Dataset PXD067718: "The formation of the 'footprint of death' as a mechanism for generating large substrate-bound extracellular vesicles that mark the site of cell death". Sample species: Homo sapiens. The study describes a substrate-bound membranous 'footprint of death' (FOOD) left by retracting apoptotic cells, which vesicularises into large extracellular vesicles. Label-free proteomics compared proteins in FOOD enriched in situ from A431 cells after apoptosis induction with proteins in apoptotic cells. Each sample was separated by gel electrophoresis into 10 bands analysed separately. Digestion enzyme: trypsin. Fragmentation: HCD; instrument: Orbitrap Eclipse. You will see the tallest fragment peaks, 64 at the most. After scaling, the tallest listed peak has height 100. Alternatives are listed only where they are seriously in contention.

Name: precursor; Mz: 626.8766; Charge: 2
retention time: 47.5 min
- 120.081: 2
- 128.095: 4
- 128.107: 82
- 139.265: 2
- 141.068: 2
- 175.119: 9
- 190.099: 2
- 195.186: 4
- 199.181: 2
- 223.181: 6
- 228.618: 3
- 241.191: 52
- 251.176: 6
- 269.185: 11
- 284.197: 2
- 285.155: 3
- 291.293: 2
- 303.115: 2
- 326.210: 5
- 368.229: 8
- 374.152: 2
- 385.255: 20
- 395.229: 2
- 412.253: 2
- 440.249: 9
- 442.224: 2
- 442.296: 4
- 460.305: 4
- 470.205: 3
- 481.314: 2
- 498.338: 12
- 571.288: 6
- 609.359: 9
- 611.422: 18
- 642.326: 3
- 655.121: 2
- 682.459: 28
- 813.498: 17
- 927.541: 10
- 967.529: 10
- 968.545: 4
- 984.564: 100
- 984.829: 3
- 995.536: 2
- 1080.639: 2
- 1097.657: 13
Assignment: (ac)-LIGNMALLPIR 0.85
Chemical formula: C57H101N15O14S | Intensity explained: 86% | From protein: Actin-related protein 2/3 complex subunit 3 (ARPC3, O15145) | Location: 15-25 | Residues the ladder does not order: P9-I10
Assignments: y9 at 984.564, a1 at 128.107, a2 at 241.191, y6 at 682.459, y3 at 385.255, y5 at 611.422, y7 at 813.498, y10 at 1097.657, y4 at 498.338, b2 at 269.185, y8 at 927.541, y9-NH3 at 967.529, b4 at 440.249, y1 at 175.119, y3-NH3 at 368.229, b2-H2O at 251.176, b5 at 571.288, b3 at 326.210, int. IGN at 285.155, b6 at 642.326, a4 at 412.253, y4-NH3 at 481.314